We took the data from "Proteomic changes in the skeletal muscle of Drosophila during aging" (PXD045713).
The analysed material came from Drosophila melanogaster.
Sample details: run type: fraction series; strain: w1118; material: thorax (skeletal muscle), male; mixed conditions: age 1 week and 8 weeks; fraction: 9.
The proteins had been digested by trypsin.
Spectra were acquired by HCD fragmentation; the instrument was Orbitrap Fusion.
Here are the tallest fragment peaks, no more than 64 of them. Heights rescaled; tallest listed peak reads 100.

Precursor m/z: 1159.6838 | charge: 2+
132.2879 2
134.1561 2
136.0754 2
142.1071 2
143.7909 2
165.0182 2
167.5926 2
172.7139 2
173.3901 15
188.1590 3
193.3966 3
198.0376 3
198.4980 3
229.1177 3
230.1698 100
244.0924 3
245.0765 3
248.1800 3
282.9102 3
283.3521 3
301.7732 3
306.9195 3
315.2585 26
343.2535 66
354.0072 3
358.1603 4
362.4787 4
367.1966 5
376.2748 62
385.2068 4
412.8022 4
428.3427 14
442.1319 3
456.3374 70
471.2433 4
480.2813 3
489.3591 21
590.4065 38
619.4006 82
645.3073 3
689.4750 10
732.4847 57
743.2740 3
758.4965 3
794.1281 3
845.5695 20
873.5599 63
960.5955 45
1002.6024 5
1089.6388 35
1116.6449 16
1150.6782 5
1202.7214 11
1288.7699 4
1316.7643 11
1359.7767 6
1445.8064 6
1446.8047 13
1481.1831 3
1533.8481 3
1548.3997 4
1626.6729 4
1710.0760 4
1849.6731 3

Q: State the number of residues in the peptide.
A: 16 amino acid residues.

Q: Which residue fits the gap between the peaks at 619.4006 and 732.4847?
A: Peak-to-peak difference 113.0841; matches leucine or isoleucine (L/I), residue mass 113.0841.

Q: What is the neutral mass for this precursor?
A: Neutral mass: 2317.353 Da; formula: (m/z − 1.00728) × 2.

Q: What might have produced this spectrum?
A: [TMT6plex]-LLYLLDEINEPSVTLK[TMT6plex], 0.99

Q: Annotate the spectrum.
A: 136.0754: Y immonium, 229.1177: int LD, 230.1698: intact tag, 244.0924: int NE, 245.0765: int DE, 315.2585: a1, 343.2535: b1, 358.1603: int LDE, 376.2748: y1, 385.2068: int PSVT, 428.3427: a2, 456.3374: b2, 471.2433: int LLDE, 489.3591: y2, 590.4065: y3, 619.4006: b3, 689.4750: y4, 732.4847: b4, 758.4965: y5-H2O, 845.5695: b5, 873.5599: y6, 960.5955: b6, 1002.6024: y7, 1089.6388: b7, 1116.6449: y8, 1150.6782: p-H2O^2+, 1202.7214: b8, 1288.7699: a9, 1316.7643: b9, 1445.8064: b10

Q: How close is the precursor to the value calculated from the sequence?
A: theoretical_mz=1159.6848; error=-0.9 ppm.

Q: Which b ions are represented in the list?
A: b1, b2, b3, b4, b5, b6, b7, b8, b9 and b10.

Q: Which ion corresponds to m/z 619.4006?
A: m/z 619.4006 is b3: the first 3 residues (LLY), charge 1+.